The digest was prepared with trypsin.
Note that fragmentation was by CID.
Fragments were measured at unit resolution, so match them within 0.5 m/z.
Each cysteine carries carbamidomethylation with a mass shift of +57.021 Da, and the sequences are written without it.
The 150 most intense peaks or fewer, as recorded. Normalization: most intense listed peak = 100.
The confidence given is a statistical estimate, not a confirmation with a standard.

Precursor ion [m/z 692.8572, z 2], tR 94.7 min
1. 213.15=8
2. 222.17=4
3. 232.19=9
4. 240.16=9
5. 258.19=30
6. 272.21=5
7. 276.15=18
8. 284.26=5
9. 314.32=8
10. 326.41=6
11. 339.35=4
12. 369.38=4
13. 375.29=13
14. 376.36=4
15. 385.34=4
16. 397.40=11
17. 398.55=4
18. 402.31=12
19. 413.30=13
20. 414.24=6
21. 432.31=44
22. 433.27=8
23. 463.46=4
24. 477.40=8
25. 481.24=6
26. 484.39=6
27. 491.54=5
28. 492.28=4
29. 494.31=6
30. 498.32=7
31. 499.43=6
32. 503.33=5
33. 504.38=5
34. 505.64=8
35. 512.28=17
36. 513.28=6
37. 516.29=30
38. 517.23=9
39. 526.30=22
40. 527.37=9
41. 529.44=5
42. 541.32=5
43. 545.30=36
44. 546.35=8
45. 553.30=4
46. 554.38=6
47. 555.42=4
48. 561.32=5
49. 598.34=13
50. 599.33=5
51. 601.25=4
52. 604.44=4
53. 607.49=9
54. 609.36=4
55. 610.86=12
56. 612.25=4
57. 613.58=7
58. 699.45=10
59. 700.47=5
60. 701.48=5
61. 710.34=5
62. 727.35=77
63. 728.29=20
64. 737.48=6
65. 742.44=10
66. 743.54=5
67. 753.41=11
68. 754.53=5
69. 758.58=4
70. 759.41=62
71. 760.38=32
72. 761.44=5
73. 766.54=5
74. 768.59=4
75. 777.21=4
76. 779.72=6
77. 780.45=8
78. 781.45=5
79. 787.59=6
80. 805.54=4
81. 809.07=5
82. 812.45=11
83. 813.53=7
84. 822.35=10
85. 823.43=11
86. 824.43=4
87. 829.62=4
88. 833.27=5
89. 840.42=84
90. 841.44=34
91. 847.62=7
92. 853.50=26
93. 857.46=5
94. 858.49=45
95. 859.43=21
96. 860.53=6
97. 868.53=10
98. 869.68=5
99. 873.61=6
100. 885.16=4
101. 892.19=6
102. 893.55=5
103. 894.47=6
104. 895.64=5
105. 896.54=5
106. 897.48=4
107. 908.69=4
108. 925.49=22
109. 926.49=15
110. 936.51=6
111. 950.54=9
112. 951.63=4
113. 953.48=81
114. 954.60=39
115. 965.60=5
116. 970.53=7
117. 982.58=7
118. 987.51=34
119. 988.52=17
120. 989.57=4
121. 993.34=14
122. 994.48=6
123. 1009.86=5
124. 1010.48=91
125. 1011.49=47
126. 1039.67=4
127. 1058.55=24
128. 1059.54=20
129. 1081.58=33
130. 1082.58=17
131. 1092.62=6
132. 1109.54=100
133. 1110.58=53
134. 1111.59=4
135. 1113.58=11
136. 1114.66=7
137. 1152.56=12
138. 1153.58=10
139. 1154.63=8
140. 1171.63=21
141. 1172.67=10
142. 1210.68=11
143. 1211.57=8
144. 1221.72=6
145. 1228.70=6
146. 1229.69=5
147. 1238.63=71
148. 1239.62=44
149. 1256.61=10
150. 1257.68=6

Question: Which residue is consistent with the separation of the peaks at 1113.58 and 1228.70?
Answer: That is a gap of 115.12, so it matches aspartate (D) (residue mass 115.03).

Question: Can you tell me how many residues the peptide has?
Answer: Residue count: 11.

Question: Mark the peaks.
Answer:
- y2+, 276.15
- y3+, 375.29
- y4+, 432.31
- y5+, 545.30
- y8+, 950.54
- y9+, 1113.58
- y10+, 1228.70
- b2+, 272.21
- b4+, 598.34
- b5+, 727.35
- b6+, 840.42
- b7+, 953.48
- b7++, 477.40
- b8+, 1010.48
- b9+, 1109.54
- b10+, 1238.63
- y2-H2O+, 258.19
- b5-NH3+, 710.34
- b6-H2O+, 822.35
- b6-NH3+, 823.43
- b7-NH3+, 936.51
- b9-NH3+, 1092.62
- a6+, 812.45
- a7+, 925.49
- a10+ or y10-H2O+, 1210.68
- y3+ M+1, 376.36
- y4+ M+1, 433.27
- y5+ M+1, 546.35
- b4+ M+1, 599.33
- b5+ M+1, 728.29
- b6-NH3+ M+1, 824.43
- b6+ M+1, 841.44
- y8+ M+1, 951.63
- b7+ M+1, 954.60
- b8+ M+1, 1011.49
- b9+ M+1, 1110.58
- y9+ M+1, 1114.66
- y10+ M+1, 1229.69
- b10+ M+1, 1239.62

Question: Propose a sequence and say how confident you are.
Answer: {"RDYYEILGVEK": "99%"}

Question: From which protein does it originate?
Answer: Chaperone protein DnaJ (dnaJ, Q6MNG0, Bdellovibrio bacteriovorus), residues 5 to 15.

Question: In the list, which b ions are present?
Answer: b2, b4, b5, b6, b7, b8, b9 and b10.

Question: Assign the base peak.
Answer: m/z 1109.54, ion b9+, the first 9 residues (RDYYEILGV), charge 1+.

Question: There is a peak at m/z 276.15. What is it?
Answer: The signal at m/z 276.15 corresponds to y2+, namely the last 2 residues (EK), charge 1+.